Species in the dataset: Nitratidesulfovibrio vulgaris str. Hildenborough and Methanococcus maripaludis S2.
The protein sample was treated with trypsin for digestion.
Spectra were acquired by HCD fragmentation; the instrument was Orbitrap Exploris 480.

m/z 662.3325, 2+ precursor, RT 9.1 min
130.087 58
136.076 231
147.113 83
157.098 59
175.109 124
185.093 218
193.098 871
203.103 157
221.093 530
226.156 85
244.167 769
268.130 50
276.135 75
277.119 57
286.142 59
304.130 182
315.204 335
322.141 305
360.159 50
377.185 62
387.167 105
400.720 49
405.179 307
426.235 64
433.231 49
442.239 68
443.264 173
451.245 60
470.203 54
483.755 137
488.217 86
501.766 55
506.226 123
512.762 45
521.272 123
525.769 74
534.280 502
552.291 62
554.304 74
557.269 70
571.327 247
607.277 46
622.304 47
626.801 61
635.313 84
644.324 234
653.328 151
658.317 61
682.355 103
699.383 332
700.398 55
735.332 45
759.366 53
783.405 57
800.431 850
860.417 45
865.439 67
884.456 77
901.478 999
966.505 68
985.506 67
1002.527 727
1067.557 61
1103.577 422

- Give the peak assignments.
  y1+ +K at 147.113 | y2+ +P at 244.167 | y3+ +A at 315.204 | y4+ +Q at 443.264 | y5+ +Q at 571.327 | y6+ +Q at 699.383 | y7+ +T at 800.431 | y7++ at 400.720 | y8+ +T at 901.478 | y8++ at 451.245 | y9+ +T at 1002.527 | y9++ at 501.766 | y10+ +T at 1103.577 | y10++ at 552.291 | b2+ +GY at 221.093 | b3+ +T at 322.141 | y1-NH3+ at 130.087 | y2-H2O+ at 226.156 | y4-NH3+ at 426.235 | y6-NH3+ at 682.355 | y7-NH3+ at 783.405 | y8-NH3+ at 884.456 | y8-H2O++ at 442.239 | y9-NH3+ at 985.506 | b3-H2O+ at 304.130 | b4-H2O+ at 405.179 | b5-H2O+ at 506.226 | b6-H2O+ at 607.277 | b7-H2O+ at 735.332 | a2+ at 193.098 | prec-H2O++ at 653.328 | internal TT-CO at 175.109 | internal TT-H2O at 185.093 | internal TT at 203.103 | imm. Y at 136.076

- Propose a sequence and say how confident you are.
  GYTTTTQQQAPK, 0.99

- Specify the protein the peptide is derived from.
  Oligopeptide/dipeptide ABC transporter, periplasmic oligopeptide/dipeptide-binding protein (DVU_0169, Q72FP4, Nitratidesulfovibrio vulgaris), residues 313 to 324.